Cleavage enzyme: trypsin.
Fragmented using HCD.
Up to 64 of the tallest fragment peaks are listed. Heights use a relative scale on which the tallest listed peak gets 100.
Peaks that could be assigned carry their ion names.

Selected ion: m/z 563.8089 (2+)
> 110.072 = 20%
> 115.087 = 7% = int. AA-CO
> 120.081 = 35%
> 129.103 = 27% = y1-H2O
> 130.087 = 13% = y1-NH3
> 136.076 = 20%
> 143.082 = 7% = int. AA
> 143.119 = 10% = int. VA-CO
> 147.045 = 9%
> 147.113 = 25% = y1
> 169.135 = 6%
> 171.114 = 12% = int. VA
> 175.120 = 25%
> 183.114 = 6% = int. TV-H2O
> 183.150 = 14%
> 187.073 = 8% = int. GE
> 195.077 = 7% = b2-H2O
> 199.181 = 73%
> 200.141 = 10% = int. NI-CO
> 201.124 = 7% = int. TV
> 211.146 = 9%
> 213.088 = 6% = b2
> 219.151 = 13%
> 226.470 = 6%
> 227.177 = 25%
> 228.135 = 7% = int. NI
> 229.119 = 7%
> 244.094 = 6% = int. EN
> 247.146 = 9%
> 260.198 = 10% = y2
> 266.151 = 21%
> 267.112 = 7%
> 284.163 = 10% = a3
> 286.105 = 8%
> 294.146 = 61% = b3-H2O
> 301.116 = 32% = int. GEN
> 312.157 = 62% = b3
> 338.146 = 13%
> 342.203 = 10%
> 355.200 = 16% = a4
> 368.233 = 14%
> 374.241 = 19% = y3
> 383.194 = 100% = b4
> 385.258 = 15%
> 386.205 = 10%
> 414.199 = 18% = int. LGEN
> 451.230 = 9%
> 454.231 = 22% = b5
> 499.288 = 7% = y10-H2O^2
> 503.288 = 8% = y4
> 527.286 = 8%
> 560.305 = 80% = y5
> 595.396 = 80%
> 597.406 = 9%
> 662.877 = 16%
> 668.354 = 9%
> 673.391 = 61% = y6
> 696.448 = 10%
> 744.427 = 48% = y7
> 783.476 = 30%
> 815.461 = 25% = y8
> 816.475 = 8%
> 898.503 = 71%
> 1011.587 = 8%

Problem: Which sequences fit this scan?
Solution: [Gln->pyro-Glu]-QTVAALGENIK
Posterior probability: 0.99

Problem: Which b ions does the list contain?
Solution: b2, b3, b4 and b5.

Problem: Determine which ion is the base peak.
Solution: That's b4 at m/z 383.194, in other words the first 4 residues (QTVA), charge 1+.